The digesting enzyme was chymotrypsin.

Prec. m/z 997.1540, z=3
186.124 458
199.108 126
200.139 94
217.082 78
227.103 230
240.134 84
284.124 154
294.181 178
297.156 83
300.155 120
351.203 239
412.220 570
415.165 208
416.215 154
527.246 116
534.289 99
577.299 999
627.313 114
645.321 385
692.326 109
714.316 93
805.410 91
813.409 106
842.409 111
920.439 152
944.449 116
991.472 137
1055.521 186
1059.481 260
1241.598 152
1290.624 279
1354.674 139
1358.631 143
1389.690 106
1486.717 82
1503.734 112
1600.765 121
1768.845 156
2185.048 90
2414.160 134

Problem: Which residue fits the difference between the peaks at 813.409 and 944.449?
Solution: Gap of 131.040 observed, consistent with residue mass 131.040 for methionine (M).

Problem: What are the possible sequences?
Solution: KATDTQPAMDLGEKNVGELADLDPEGKF (confident, 99%)

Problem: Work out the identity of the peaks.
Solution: 186.124 is internal GK, 199.108 is internal PE-CO, 200.139 is b2, 217.082 is internal TD, 227.103 is internal PE, 284.124 is internal PEG, 294.181 is y2, 297.156 is internal QPA, 300.155 is internal LGE, 351.203 is y3, 412.220 is internal PEGK, 415.165 is internal PAMD, 416.215 is b4, 577.299 is y5, 627.313 is b6-H2O, 645.321 is b6, 692.326 is y6, 805.410 is y7, 813.409 is b8, 920.439 is y8, 944.449 is b9, 991.472 is y9, 1059.481 is b10, 1290.624 is y12, 1358.631 is b13, 1389.690 is y13, 1486.717 is b14, 1503.734 is y14, 1600.765 is b15, 2185.048 is b21

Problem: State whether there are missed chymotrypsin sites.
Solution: 3: after L11, L19 and L22.

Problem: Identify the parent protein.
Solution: Probable arginine kinase ZC434.8 (ZC434.8, Q27535), residues 95 to 122.

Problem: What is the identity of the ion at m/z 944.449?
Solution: mz=944.449; ion=b9; description=the first 9 residues (KATDTQPAM), charge 1+

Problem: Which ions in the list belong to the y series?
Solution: y2, y3, y5, y6, y7, y8, y9, y12, y13 and y14.